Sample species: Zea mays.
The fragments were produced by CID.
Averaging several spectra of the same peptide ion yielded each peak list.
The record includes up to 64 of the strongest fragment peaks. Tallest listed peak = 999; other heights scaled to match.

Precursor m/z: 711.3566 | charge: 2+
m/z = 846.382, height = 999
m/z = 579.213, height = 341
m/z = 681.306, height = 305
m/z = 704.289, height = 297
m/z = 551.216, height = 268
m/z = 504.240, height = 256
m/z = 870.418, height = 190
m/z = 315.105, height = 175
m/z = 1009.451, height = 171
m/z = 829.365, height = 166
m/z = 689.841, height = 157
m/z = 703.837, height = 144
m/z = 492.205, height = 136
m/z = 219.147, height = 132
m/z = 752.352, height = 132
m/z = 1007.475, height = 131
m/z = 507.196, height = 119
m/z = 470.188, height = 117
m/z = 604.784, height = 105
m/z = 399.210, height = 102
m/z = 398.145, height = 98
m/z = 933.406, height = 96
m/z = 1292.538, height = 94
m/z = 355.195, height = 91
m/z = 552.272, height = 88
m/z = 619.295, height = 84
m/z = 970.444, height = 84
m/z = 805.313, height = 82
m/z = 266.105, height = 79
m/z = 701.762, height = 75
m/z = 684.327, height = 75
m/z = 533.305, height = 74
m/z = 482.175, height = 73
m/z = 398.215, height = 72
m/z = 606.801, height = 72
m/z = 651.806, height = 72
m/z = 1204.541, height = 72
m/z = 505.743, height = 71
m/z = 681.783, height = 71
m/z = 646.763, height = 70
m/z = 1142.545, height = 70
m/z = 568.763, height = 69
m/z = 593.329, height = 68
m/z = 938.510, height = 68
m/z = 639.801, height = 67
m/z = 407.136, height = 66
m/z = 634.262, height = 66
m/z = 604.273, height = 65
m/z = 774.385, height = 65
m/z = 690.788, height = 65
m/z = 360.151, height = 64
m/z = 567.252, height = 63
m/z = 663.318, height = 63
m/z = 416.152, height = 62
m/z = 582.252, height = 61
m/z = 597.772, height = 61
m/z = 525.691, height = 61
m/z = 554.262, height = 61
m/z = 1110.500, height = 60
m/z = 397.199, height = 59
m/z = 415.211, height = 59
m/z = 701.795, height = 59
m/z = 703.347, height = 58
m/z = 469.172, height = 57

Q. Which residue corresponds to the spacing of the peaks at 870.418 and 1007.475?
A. Observed difference: 137.057. Matching residue: histidine (H). Residue mass: 137.059.

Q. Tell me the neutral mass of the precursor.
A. 1420.699 Da, calculated as (m/z − 1.00728) × 2.

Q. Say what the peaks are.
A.
870.42 → y8
1007.48 → y9 +H
504.24 → y9^2+
568.76 → y10^2+ +E
604.27 → y11^2+ +A
415.21 → b4
552.27 → b5 +H
681.31 → b6 +E
752.35 → b7 +A
970.44 → b9 +FA
567.25 → b10^2+ +Y
1204.54 → b11 +A
651.81 → y12-H2O^2+
397.20 → b4-H2O

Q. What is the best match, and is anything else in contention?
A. TLAEHEAFAYAAK
Match confidence: 99%

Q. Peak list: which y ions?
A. y8, y9, y10 and y11.

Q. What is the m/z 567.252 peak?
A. At m/z 567.252: b10^2+, corresponding to the first 10 residues (TLAEHEAFAY), charge 2+.